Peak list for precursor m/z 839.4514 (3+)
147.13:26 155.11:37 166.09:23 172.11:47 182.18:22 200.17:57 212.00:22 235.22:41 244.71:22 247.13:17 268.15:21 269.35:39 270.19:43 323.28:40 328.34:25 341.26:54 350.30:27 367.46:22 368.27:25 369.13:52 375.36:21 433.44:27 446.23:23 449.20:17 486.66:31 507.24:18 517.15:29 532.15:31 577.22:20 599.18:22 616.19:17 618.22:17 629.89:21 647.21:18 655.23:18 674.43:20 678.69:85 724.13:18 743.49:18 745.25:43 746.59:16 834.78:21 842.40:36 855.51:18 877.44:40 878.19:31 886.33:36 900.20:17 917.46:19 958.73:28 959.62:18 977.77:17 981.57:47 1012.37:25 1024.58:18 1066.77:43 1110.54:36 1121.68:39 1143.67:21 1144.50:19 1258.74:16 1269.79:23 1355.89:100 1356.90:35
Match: QASVYDVATLLPHYAGTLVAAEVK
Confidence in the match: 99%
PTMs: none
Formula: C115H182N28O35
Monoisotopic mass: 2515.3322 Da
Precursor mass error: +0.1 ppm
Intensity explained: 42%
Bond coverage: 11 of 23
Protein: Phosphoglycerate kinase (pgk, A0QWW3)
Neutral mass: 2515.332 Da
Residues whose order the peaks leave open: Q1-A2, S3-V7, T9-L11, P12-H13, A15-L18, E22-V23
Explained peaks: 147.13: y1, 172.11: a2, 182.18: b2-H2O, 200.17: b2, 270.19: b3-NH3, 368.27: b4-H2O, 375.36: y3, 446.23: y4, 517.15: y5, 616.19: y6, 629.89: y12++ or b12++, 678.69: y13++, 842.40: y16++, 877.44: y17++, 917.46: b9-H2O, 958.73: y10, 959.62: y10 M+1, 1121.68: y11, 1143.67: b11-H2O, 1144.50: b11-H2O M+1, 1258.74: y12 or b12, 1355.89: y13, 1356.90: y13 M+1

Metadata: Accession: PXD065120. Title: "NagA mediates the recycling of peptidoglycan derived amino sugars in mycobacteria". Species of origin: Mycolicibacterium smegmatis. Experimental condition: material: whole cells; medium: Middlebrook 7H9; time: mid-exponential phase (OD600 0.8); genotype: wild type. The protease here was trypsin. Source instrument: Orbitrap Fusion. Fragments were measured at unit resolution, so match them within 0.5 m/z.